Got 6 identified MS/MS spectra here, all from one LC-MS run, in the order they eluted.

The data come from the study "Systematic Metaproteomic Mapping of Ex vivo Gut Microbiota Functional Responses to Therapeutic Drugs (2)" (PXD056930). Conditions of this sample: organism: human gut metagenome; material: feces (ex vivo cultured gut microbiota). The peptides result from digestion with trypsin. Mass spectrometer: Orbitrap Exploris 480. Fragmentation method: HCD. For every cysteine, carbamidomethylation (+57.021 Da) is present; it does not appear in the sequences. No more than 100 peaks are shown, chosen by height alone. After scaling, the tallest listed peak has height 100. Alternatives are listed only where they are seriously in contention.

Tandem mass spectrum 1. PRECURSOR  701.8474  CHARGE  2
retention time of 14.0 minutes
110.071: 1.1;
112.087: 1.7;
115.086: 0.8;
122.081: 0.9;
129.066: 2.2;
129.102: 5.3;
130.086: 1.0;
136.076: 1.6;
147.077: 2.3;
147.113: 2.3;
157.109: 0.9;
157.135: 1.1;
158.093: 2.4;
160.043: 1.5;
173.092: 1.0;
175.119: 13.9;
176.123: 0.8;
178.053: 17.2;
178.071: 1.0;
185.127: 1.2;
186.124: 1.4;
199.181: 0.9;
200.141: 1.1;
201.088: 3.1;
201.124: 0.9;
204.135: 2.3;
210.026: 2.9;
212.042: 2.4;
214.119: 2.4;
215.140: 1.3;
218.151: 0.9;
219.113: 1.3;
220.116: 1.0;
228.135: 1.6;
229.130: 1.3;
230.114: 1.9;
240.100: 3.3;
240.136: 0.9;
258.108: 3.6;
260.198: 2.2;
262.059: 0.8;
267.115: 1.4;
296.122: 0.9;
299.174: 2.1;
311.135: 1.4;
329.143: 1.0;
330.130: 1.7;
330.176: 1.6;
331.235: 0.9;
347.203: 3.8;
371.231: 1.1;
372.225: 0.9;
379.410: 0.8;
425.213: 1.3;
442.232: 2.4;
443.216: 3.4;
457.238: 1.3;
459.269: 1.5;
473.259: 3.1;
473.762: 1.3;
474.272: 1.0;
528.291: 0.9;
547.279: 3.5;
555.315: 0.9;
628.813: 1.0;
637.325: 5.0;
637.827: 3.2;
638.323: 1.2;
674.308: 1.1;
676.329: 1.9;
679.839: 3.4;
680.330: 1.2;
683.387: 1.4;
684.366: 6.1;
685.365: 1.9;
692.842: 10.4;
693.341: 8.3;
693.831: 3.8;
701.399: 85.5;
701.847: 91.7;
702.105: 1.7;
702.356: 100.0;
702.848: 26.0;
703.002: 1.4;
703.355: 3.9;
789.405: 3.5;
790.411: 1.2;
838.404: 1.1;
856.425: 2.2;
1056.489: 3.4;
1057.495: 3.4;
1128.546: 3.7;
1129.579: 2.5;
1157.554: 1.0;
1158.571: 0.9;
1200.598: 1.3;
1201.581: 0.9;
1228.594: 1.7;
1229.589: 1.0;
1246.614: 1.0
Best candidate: EQAERLEAETAR
How sure: confident, 99%
Mods: none | Formula: C56H95N19O23 | Cleavages seen: 10 of 11 | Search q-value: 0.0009
Interpreted peaks: 701.85 [precursor²⁺], 175.12 [y(1)], 692.84 [precursor-H2O²⁺], 693.34 [precursor-H2O²⁺ isotope], 637.33 [y(11)²⁺], 347.20 [y(3)], 1128.55 [y(10)-NH3], 258.11 [b(2)], 547.28 [y(5)], 789.41 [y(7)], 1057.50 [b(9) isotope], 1056.49 [b(9)], 443.22 [LEAE internal], 240.10 [b(2)-H2O], 637.83 [y(11)²⁺ isotope], 473.26 [y(8)²⁺], 158.09 [y(1)-NH3], 856.43 [b(7)], 230.11 [a(2)], 676.33 [y(6)], 112.09 [immonium R-NH3], 330.13 [EAE internal], 1228.59 [b(11)], 330.18 [y(3)-NH3], 311.14 [b(3)-H2O], 229.13 [y(2)-NH3], 473.76 [y(8)²⁺ isotope], 790.41 [y(7) isotope], 638.32 [y(11)²⁺ 2nd isotope], 838.40 [b(7)-H2O], 1229.59 [b(11) isotope], 329.14 [b(3)], 1157.55 [b(10)], 628.81 [y(11)-NH3²⁺], 157.11 [y(1)-H2O], 176.12 [y(1) isotope]

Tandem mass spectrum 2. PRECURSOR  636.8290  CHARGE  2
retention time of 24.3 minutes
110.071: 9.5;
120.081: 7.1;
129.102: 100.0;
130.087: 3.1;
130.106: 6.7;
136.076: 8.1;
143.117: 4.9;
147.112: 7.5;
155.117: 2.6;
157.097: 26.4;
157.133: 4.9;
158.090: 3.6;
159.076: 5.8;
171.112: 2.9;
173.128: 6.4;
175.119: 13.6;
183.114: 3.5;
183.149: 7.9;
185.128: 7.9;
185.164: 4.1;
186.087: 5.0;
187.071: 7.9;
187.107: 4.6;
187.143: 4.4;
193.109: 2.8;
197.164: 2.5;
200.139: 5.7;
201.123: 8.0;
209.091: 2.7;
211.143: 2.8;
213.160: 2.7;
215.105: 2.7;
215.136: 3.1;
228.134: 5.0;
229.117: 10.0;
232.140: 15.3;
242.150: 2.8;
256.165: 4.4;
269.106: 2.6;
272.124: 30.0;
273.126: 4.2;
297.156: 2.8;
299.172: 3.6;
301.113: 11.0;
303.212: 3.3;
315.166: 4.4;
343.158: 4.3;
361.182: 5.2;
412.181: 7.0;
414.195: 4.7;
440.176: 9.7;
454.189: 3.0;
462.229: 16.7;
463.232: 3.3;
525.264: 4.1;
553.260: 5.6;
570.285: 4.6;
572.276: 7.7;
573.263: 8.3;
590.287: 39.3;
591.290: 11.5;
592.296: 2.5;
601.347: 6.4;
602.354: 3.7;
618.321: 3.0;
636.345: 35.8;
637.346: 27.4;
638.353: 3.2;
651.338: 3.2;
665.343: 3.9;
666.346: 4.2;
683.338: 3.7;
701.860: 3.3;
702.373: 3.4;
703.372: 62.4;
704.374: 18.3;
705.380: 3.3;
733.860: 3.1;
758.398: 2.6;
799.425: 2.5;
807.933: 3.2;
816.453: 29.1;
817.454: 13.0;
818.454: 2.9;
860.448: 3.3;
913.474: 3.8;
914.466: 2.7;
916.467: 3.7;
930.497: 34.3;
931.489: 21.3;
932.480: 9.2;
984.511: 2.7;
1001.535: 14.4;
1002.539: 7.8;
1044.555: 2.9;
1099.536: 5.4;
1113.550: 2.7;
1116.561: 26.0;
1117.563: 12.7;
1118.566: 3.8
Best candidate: GVDANLIQTEGR
How sure: confident, 99%
Mods: none | Formula: C52H89N17O20 | Cleavages seen: 10 of 11 | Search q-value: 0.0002
Interpreted peaks: 129.10 [a(2)], 703.37 [y(6)], 590.29 [y(5)], 930.50 [y(8)], 272.12 [b(3)], 816.45 [y(7)], 157.10 [b(2)], 1116.56 [y(10)], 704.37 [y(6) isotope], 462.23 [y(4)], 232.14 [y(2)], 1001.54 [y(9)], 175.12 [y(1)], 817.45 [y(7) isotope], 1117.56 [y(10) isotope], 591.29 [y(5) isotope], 301.11 [DAN internal], 440.18 [b(5)-NH3], 573.26 [y(5)-NH3], 187.07 [DA internal], 1002.54 [y(9) isotope], 572.28 [y(5)-H2O], 130.11 [a(2) isotope], 159.08 [DA-CO internal], 200.14 [NL-CO internal], 553.26 [b(6)-NH3], 1099.54 [y(10)-NH3], 361.18 [y(3)], 228.13 [NL internal], 186.09 [AN internal], 414.20 [DANL internal], 570.29 [b(6)], 315.17 [a(4)], 343.16 [b(4)], 666.35 [b(7)-NH3], 273.13 [b(3) isotope], 1118.57 [y(10) 2nd isotope], 913.47 [y(8)-NH3], 158.09 [y(1)-NH3], 299.17 [ANL internal], 463.23 [y(4) isotope], 705.38 [y(6) 2nd isotope], 818.45 [y(7) 2nd isotope], 242.15 [IQ internal], 984.51 [y(9)-NH3], 592.30 [y(5) 2nd isotope], 799.43 [y(7)-NH3]

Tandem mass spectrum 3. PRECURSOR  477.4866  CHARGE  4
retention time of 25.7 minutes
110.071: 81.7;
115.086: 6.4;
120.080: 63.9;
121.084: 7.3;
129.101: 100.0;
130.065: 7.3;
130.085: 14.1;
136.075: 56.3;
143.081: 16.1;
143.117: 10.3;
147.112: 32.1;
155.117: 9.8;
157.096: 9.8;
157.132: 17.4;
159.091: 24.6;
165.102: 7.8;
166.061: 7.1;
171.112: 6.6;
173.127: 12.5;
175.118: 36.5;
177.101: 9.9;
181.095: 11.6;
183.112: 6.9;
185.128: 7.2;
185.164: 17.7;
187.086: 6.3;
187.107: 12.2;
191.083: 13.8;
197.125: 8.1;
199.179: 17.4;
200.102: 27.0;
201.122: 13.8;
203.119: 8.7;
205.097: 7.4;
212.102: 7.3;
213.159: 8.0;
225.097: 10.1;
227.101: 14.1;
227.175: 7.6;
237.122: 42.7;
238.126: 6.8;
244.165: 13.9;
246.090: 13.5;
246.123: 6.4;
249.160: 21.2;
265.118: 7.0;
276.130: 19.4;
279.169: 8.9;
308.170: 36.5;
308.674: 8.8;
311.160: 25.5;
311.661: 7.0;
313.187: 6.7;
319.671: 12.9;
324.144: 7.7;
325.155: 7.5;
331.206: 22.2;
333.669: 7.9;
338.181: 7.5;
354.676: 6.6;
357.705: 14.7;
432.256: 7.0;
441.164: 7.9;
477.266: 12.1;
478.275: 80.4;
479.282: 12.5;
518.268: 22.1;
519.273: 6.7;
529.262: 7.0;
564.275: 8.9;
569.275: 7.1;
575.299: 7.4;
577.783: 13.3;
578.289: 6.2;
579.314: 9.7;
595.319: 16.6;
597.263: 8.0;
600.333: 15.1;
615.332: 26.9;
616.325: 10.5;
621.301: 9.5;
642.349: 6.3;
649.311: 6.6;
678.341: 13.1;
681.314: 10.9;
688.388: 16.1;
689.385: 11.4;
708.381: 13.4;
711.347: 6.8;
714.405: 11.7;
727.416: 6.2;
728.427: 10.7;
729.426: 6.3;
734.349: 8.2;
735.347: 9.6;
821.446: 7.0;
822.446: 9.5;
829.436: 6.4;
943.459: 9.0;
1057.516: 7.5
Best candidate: KDVWHSPNNDVHFGVR
How sure: confident, 99%
Mods: none | Formula: C85H123N27O24 | Cleavages seen: 9 of 15 | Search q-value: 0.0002
Interpreted peaks: 110.07 [immonium H], 120.08 [immonium F], 175.12 [y(1)], 308.17 [y(5)²⁺], 615.33 [y(5)], 159.09 [immonium W], 331.21 [y(3)], 357.71 [y(6)²⁺], 227.10 [b(2)-NH3], 577.78 [y(10)²⁺], 714.41 [y(6)], 681.31 [y(12)-NH3²⁺], 735.35 [b(6)-H2O], 621.30 [y(11)²⁺], 943.46 [y(8)], 308.67 [y(5)²⁺ isotope], 597.26 [b(10)²⁺], 333.67 [b(5)²⁺], 325.16 [b(5)-NH3²⁺], 1057.52 [y(9)], 121.08 [immonium F isotope], 569.28 [y(10)-NH3²⁺], 529.26 [y(9)²⁺], 649.31 [b(5)-NH3], 829.44 [y(7)], 578.29 [y(10)²⁺ isotope]

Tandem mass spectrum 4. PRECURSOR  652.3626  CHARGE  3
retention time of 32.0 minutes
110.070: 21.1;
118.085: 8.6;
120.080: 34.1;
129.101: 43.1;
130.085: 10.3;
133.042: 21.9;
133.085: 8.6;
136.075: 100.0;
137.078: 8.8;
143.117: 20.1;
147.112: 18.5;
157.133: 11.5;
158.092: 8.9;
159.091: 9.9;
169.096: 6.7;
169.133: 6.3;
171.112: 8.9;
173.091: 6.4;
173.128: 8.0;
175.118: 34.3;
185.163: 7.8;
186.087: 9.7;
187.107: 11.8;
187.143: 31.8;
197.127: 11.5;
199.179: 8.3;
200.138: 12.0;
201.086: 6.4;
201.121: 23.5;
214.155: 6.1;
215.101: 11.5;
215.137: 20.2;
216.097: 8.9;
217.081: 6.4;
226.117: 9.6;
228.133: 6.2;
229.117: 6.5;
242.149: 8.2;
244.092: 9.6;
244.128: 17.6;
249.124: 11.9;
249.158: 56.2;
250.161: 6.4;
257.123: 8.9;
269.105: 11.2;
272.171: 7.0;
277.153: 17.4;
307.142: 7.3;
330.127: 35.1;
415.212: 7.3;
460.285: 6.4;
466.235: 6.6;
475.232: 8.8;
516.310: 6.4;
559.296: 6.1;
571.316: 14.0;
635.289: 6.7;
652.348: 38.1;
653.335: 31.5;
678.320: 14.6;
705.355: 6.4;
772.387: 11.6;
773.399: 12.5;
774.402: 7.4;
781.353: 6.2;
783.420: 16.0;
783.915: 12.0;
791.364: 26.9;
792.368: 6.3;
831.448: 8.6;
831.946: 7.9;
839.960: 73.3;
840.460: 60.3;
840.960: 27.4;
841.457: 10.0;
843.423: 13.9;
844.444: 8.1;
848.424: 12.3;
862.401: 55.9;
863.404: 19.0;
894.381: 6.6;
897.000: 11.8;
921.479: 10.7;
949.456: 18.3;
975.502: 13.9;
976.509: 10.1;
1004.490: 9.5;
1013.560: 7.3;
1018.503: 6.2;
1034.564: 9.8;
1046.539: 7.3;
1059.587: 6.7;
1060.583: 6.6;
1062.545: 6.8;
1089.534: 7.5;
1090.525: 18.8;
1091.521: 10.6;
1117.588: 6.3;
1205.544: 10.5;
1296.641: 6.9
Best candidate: YIILRPQEVANSPEVAR
How sure: confident, 99%
Mods: none | Formula: C87H143N25O26 | Cleavages seen: 8 of 16 | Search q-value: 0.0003
Interpreted peaks: 136.08 [immonium Y], 839.96 [y(15)²⁺], 840.46 [y(15)²⁺ isotope], 249.16 [a(2)], 175.12 [y(1)], 840.96 [y(15)²⁺ 2nd isotope], 277.15 [b(2)], 783.42 [y(14)²⁺], 571.32 [y(5)], 843.42 [y(8)], 783.92 [y(14)²⁺ isotope], 772.39 [y(7)], 841.46 [y(15)²⁺ 3rd isotope], 158.09 [y(1)-NH3], 137.08 [immonium Y isotope], 831.45 [y(15)-NH3²⁺], 831.95 [y(15)-NH3²⁺ isotope], 1013.56 [b(8)], 1296.64 [y(12)], 250.16 [a(2) isotope]

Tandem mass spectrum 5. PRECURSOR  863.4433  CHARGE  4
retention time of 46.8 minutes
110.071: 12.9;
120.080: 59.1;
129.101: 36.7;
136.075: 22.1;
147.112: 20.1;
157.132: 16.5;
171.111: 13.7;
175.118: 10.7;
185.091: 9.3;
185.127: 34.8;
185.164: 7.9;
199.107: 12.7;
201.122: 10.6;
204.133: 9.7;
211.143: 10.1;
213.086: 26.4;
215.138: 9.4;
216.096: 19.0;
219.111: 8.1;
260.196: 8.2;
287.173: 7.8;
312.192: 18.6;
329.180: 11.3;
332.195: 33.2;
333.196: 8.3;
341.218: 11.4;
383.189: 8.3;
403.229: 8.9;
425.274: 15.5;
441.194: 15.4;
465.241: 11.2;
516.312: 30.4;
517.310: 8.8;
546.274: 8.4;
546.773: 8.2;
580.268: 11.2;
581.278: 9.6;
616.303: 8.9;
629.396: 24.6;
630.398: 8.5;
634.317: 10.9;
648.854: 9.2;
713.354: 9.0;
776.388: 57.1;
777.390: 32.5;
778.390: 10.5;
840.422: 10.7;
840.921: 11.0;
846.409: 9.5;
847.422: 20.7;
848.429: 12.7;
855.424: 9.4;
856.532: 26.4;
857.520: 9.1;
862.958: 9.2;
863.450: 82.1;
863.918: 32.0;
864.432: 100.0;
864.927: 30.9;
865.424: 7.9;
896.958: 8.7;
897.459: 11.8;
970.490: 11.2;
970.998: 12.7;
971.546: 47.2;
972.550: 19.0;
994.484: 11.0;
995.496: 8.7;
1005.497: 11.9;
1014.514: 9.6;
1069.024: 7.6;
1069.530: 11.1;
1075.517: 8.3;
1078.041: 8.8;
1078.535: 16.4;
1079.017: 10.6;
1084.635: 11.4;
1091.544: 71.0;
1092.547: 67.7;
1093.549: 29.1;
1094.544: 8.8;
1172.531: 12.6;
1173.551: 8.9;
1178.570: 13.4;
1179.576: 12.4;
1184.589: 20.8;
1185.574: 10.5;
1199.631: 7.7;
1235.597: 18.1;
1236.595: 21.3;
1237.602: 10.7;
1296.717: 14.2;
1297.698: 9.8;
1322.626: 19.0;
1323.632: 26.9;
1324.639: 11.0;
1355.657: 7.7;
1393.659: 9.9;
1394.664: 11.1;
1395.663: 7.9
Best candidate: TPLLYGGSVKPDNAHELFSQPDIDGGLIGGAALK
How sure: probable, 90%
Mods: none | Formula: C155H244N40O49 | Cleavages seen: 14 of 33 | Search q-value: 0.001
Interpreted peaks: 863.45 [precursor⁴⁺], 120.08 [immonium F], 971.55 [y(11)], 129.10 [y(1)-H2O], 516.31 [y(6)], 856.53 [y(10)], 629.40 [y(7)], 136.08 [immonium Y], 147.11 [y(1)], 972.55 [y(11) isotope], 312.19 [b(3)], 1078.54 [b(20)²⁺ isotope], 425.27 [b(4)], 441.19 [PDID internal], 1296.72 [y(14)], 171.11 [a(2)], 110.07 [immonium H], 199.11 [b(2)], 971.00 [b(18)²⁺ isotope], 1005.50 [b(19)-NH3²⁺], 897.46 [b(17)²⁺ isotope], 341.22 [GGLI internal], 1084.64 [y(12)], 970.49 [b(18)²⁺], 1069.53 [b(20)-NH3²⁺], 840.92 [b(16)²⁺ isotope], 840.42 [b(16)²⁺], 648.85 [y(14)²⁺], 1078.04 [b(20)²⁺], 896.96 [b(17)²⁺], 630.40 [y(7) isotope], 260.20 [y(2)], 1069.02 [b(20)-H2O²⁺]
Likely also present: ALFASGSPFAPVDFNGK, 2+, precursor 862.94. Ions: 185.13 [b(2)], 204.13 [y(2)], 332.20 [b(3)], 403.23 [b(4)], 465.24 [y(4)], 580.27 [y(5)], 634.32 [b(7)], 776.39 [y(7)], 847.42 [y(8)], 1091.54 [y(10)], 1235.60 [y(12)], 1322.63 [y(13)]

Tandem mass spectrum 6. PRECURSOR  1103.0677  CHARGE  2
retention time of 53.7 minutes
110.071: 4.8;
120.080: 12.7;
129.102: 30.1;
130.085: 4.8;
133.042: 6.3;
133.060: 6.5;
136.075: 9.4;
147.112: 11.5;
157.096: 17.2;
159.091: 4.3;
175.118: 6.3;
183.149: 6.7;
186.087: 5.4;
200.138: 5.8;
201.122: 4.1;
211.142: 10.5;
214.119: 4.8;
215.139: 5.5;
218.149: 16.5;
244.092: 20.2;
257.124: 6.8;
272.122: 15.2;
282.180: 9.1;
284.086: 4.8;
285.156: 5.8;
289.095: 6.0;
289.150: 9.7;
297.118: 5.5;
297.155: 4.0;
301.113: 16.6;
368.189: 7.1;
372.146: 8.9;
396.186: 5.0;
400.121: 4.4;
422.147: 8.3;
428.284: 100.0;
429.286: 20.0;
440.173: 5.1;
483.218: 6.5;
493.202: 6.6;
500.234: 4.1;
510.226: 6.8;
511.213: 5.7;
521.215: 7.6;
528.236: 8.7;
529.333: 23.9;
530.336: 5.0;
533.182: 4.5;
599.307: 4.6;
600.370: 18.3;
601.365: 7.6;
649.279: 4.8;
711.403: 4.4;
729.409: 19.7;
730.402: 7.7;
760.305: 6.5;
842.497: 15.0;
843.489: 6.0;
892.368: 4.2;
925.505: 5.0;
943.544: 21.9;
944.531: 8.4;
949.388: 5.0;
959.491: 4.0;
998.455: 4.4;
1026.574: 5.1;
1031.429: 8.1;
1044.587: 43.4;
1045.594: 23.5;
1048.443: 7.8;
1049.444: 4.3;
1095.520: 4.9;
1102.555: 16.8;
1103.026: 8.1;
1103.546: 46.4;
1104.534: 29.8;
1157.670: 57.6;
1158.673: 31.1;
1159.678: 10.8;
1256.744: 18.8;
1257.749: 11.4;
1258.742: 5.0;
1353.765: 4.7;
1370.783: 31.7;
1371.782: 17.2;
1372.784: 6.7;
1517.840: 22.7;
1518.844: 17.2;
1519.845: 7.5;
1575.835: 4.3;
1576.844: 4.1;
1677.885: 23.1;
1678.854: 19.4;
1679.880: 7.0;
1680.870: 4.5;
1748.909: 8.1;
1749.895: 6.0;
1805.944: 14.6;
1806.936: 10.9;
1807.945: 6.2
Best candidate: GVDQGACFNVLTTLEATPLAK
How sure: confident, 99%
Mods: only the fixed ones | Formula: C96H157N25O32S | Cleavages seen: 18 of 20 | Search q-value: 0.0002
Interpreted peaks: 428.28 [y(4)], 1157.67 [y(11)], 1044.59 [y(10)], 1370.78 [y(13)], 1158.67 [y(11) isotope], 129.10 [a(2)], 529.33 [y(5)], 1045.59 [y(10) isotope], 1677.89 [y(15)], 1517.84 [y(14)], 943.54 [y(9)], 244.09 [DQ internal], 429.29 [y(4) isotope], 729.41 [y(7)], 1256.74 [y(12)], 600.37 [y(6)], 1518.84 [y(14) isotope], 157.10 [b(2)], 1371.78 [y(13) isotope], 301.11 [DQG internal], 218.15 [y(2)], 272.12 [b(3)], 842.50 [y(8)], 1805.94 [y(17)], 120.08 [immonium F], 147.11 [y(1)], 1257.75 [y(12) isotope], 1806.94 [y(17) isotope], 1159.68 [y(11) 2nd isotope], 211.14 [PL internal], 282.18 [PLA internal], 528.24 [b(6)], 422.15 [CFN internal], 1031.43 [b(10)-NH3], 1748.91 [y(16)], 1048.44 [b(10)], 521.22 [CFNV internal], 1519.85 [y(14) 2nd isotope], 257.12 [QGA internal], 510.23 [b(6)-H2O], 183.15 [PL-CO internal], 1372.78 [y(13) 2nd isotope], 133.04 [immonium C(cam)], 1807.95 [y(17) 2nd isotope], 289.10 [GAC internal], 200.14 [y(2)-H2O], 511.21 [b(6)-NH3], 215.14 [LT internal], 186.09 [QG internal], 440.17 [b(5)-NH3], 1026.57 [y(10)-H2O], 530.34 [y(5) isotope], 1258.74 [y(12) 2nd isotope], 949.39 [b(9)], 130.09 [y(1)-NH3], 214.12 [NV internal], 1353.77 [y(13)-NH3], 711.40 [y(7)-H2O], 1049.44 [b(10) isotope], 201.12 [y(2)-NH3]